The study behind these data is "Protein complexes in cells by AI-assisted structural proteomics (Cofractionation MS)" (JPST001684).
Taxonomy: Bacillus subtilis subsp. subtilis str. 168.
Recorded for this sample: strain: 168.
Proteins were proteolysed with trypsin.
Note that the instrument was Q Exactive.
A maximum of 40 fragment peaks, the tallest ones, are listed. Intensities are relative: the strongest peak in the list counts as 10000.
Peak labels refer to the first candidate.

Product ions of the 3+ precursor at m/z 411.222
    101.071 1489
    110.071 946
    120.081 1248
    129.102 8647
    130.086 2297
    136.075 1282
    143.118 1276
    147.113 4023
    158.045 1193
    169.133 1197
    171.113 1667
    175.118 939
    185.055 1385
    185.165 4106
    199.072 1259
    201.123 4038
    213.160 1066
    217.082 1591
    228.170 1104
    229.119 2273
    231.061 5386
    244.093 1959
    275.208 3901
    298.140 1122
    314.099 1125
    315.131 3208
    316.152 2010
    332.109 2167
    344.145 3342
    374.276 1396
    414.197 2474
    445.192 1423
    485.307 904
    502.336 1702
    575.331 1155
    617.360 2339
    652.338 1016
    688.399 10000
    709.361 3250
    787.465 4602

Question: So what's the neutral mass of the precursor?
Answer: M = (m/z − 1.00728) × 3 = 1230.644 Da.

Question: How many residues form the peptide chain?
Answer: It contains 11 residues.

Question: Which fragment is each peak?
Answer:
m/z 101.07: Q immonium
m/z 129.10: y1-18
m/z 130.09: y1-17
m/z 147.11: y1
m/z 199.07: b2-18
m/z 217.08: b2
m/z 275.21: y2
m/z 314.10: b3-18
m/z 315.13: internal ADQ
m/z 332.11: b3
m/z 344.15: internal N[Deamidated]DL
m/z 374.28: y3
m/z 414.20: internal VADQ
m/z 445.19: b4
m/z 485.31: y4-17
m/z 502.34: y4
m/z 617.36: y5
m/z 688.40: y6
m/z 787.47: y7

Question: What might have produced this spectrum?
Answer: TN[Deamidated]DLVADQVKK, near certain, 98%